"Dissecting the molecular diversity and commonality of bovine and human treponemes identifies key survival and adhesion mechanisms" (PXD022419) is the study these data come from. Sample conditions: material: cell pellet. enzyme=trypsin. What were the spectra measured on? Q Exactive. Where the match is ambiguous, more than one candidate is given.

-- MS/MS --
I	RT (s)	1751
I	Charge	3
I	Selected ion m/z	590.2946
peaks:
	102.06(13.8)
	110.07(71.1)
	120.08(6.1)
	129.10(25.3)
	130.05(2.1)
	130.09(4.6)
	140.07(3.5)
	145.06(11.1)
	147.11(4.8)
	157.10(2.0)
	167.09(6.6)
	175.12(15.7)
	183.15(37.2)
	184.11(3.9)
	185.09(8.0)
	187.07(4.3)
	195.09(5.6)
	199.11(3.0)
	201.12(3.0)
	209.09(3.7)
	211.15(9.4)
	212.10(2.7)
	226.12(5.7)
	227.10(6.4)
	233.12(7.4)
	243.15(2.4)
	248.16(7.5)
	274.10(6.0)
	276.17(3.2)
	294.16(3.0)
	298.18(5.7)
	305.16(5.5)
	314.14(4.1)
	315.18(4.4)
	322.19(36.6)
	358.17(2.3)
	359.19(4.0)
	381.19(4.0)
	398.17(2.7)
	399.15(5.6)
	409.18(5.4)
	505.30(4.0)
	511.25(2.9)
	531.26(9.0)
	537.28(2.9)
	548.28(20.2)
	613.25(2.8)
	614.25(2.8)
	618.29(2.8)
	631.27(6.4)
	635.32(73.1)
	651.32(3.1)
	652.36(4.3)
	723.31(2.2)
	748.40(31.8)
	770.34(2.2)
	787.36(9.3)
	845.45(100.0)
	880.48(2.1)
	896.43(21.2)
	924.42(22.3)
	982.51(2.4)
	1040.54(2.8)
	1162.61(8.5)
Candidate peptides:
- SGENKDVGHPISPEFR - 99%
Mods: none; Formula: C76H117N23O26; Precursor mass error: +4.5 ppm; Explained intensity: 87%; Cleavages seen: 11 of 15; Observed mass: 1767.862 Da
Annotated peaks: [(102.06, "E immonium"), (110.07, "H immonium"), (120.08, "F immonium"), (129.10, "int(VG-CO)"), (145.06, "b2+"), (157.10, "int(VG)"), (167.09, "int(GH-CO)"), (175.12, "y1+"), (183.15, "int(PI-CO)"), (185.09, "int(SP)"), (187.07, "int(GE)"), (195.09, "int(GH)"), (199.11, "int(PE-CO)"), (201.12, "int(IS)"), (209.09, "int(PE-H2O)"), (211.15, "int(PI)"), (226.12, "y3++"), (227.10, "int(PE)"), (243.15, "int(NK)"), (274.10, "b3+"), (294.16, "int(VGH)"), (298.18, "int(PIS)"), (305.16, "y2-NH3+"), (314.14, "int(SPE)"), (322.19, "y2+"), (358.17, "int(NKD)"), (409.18, "int(DVGH)"), (531.26, "y4-NH3+"), (548.28, "y4+"), (613.25, "b6-H2O+"), (614.25, "b6-NH3+"), (618.29, "y5-NH3+"), (631.27, "b6+"), (635.32, "y5+"), (748.40, "y6+"), (770.34, "b8-NH3+"), (787.36, "b8+"), (845.45, "y7+"), (896.43, "a9+"), (924.42, "b9+"), (982.51, "y8+")]